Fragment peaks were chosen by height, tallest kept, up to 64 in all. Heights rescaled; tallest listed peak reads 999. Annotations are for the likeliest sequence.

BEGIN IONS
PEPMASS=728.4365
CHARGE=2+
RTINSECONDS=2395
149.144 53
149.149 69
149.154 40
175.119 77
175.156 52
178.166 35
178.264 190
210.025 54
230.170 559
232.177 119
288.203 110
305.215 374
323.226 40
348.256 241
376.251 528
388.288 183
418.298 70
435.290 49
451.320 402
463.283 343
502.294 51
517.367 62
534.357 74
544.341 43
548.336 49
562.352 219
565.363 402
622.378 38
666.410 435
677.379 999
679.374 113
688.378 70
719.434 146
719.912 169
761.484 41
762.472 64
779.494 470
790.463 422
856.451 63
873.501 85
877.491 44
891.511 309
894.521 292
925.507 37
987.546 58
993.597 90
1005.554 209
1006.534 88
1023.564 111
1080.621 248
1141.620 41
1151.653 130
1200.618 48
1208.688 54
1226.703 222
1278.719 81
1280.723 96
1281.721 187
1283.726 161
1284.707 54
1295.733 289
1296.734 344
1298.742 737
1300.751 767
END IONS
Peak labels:
intact tag: 305.215
a1: 348.256
b1: 376.251
a2: 435.290
y1: 451.320
b2: 463.283
a3: 534.357
b3-H2O: 544.341
y2-NH3: 548.336
b3: 562.352
y2: 565.363
y3: 666.410
b4: 677.379
precursor-H2O++: 719.434
y4-H2O: 761.484
y4-NH3: 762.472
y4: 779.494
b5: 790.463
b6-H2O: 873.501
y5-NH3: 877.491
b6: 891.511
y5: 894.521
b7-H2O: 987.546
y6: 993.597
b7: 1005.554
y7: 1080.621
Ranking: {"(tmtpro)-ASVDLTNK(tmtpro)": "high, 99%"}
Modifications: a TMTpro tag on the N-terminus and a TMTpro tag on K8; Chemical formula: C51[13C]14H112N12[15N]4O20; Calculated monoisotopic mass: 1454.8590 Da; Mass error: -0.4 ppm; Matched intensity: 54%; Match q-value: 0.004; Termini: one end was not made by the enzyme

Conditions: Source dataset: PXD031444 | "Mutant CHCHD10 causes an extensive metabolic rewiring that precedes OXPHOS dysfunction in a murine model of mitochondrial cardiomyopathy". The biological material was derived from Mus musculus. Recorded for this sample: material: heart. The digest was prepared with trypsin. Precursors were fragmented using HCD; instrument: Orbitrap Fusion Lumos.